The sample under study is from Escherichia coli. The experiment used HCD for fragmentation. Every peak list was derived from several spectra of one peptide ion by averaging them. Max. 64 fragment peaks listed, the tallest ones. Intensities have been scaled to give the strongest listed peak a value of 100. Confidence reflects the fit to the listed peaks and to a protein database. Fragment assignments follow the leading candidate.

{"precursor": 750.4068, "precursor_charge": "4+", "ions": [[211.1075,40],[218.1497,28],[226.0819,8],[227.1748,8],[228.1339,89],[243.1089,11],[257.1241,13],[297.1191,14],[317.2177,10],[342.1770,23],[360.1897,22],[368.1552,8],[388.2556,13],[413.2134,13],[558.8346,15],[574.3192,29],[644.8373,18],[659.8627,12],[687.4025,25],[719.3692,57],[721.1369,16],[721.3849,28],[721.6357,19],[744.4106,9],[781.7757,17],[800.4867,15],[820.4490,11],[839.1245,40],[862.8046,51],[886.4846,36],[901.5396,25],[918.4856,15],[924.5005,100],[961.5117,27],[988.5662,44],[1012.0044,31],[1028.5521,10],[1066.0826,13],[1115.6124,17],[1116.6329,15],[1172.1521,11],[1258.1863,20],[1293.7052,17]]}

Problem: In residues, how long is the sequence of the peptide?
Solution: 29 residues long.

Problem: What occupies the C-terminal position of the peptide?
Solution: That is lysine (K).

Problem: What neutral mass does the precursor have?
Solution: 2997.598 Da, where the mass equals 4 times (m/z − 1.00728).

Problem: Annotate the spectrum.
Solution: y2 +AK 218.15, y3 +V 317.22, y4 +A 388.26, y6 +GE 574.32, y7 +L 687.40, y8 +L 800.49, y9 +T 901.54, y10 +S 988.57, y11++ +K 558.83, y13++ +SD 659.86, y20++ 1066.08, y21++ +V 1115.61, y22++ +I 1172.15, y22+++ 781.78, y24++ +GD 1258.19, y24+++ 839.12, y25++ +A 1293.71, y25+++ 862.80, y26+++ +A 886.48, y27+++ +N 924.50, b2 +VQ 228.13, b3 +N 342.18, b4 +A 413.21, b2-NH3 211.11, int LL 227.17, int QN 243.11, int NAA 257.12

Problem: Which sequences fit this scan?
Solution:
1. VQNAAGDIVSLRDVIESDKSTLLGEAVAK, probability 99%

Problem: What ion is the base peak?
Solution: The peak at m/z 924.5005 belongs to y27+++, i.e. the last 27 residues (NAAGDIVSLRDVIESDKSTLLGEAVAK), charge 3+.

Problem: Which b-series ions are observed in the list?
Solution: b2, b3 and b4.